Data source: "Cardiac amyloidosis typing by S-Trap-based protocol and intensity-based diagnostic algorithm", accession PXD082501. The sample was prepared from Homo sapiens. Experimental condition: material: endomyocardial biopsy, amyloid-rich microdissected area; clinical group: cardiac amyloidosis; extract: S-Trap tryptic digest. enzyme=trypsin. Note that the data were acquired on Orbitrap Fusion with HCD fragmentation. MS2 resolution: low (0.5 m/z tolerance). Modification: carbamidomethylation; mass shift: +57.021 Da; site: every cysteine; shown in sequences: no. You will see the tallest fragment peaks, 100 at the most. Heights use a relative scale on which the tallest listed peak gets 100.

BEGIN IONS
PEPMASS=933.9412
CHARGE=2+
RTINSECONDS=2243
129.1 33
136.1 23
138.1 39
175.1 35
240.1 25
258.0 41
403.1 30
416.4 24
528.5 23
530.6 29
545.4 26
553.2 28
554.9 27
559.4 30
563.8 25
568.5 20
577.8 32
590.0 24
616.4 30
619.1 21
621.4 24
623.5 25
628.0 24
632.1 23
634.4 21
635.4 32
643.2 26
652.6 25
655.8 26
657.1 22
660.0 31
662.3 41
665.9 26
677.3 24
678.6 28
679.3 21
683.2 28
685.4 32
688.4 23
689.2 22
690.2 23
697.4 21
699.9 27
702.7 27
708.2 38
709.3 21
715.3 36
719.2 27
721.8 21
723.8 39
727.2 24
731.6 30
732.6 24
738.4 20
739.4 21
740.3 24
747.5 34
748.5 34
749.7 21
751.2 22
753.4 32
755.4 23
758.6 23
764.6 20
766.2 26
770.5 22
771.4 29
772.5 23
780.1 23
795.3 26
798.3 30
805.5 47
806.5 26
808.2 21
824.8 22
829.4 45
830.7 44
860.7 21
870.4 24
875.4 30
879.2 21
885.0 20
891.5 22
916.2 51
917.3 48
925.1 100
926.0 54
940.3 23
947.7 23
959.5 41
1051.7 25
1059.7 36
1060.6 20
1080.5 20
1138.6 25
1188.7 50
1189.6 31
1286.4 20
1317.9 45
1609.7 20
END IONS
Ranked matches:
- EQYEEETEAK[+14.0157]AELQR: 90%
Mass error: +1.9 ppm; Cleavages seen: 11 of 14; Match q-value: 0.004
Ion assignments: immonium Y = 136.1, y1 = 175.1, b2-H2O = 240.1, b2 = 258.0, b3-H2O = 403.1, y3 = 416.4, y9(2+) = 530.6, y4 = 545.4, y5 = 616.4, b5 = 679.3, y12(2+) = 723.8, y6 = 758.6, y13(2+) = 805.5, b6 = 808.2, y7 = 829.4, precursor-H2O(2+) = 925.1, y9 = 1059.7, y9 M+1 = 1060.6, y10 = 1188.7, y10 M+1 = 1189.6, y11 = 1317.9, y13 = 1609.7